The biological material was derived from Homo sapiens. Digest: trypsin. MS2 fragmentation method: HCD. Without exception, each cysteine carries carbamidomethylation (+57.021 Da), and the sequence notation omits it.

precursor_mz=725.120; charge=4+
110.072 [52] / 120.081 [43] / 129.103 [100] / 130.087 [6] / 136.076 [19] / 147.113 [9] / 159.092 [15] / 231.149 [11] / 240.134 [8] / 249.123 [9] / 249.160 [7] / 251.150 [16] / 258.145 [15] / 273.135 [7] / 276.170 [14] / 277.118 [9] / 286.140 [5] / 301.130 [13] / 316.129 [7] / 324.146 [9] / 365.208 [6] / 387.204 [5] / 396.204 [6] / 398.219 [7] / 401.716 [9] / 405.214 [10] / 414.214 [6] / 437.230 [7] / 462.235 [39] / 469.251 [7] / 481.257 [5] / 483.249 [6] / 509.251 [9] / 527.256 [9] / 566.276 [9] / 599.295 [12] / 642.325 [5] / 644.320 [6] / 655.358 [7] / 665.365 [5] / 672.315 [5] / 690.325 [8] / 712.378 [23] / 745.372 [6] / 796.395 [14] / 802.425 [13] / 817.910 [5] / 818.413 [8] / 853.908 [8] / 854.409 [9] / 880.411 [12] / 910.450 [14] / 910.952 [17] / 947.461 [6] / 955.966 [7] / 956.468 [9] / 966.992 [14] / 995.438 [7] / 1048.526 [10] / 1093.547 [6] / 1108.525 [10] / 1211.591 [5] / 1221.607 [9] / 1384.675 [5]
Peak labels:
147.113 y1
462.235 y3
599.295 y4
712.378 y5
1211.591 y10
796.395 y13^2+
853.908 y14^2+
910.450 y15^2+
966.992 y16^2+
1048.526 y17^2+
276.170 b2
405.214 b3
665.365 b5
802.425 b6
401.716 b6^2+
483.249 b7^2+
1093.547 b18^2+
129.103 y1-18
130.087 y1-17
258.145 y2-18
387.204 b3-18
249.123 internal-EF-28
251.150 internal-IH
273.135 internal-HY-28
277.118 internal-EF
301.130 internal-HY
316.129 internal-WE
324.146 internal-HW
398.219 internal-FIH
414.214 internal-IHY
437.230 internal-IHW
566.276 internal-IHWE
110.072 imm. H
120.081 imm. F
136.076 imm. Y
159.092 imm. W
854.409 y14^2+ 13C
910.952 y15^2+ 13C
Top candidate: FKEFIHYLLDSHRPVGMDIHWEK (almost certain, 99%)
Modified residues: none; Chemical formula: C136H197N35O34S; Monoisotopic mass: 2896.4483 Da; Explained intensity: 76%; Cleavages seen: 13 of 22; Protein: Carbohydrate sulfotransferase 9 (CHST9, Q7L1S5); Protein's organism: Homo sapiens; Order taken from the database: F1-K2, F4-I5, S11-R13, P14-D18, W21-E22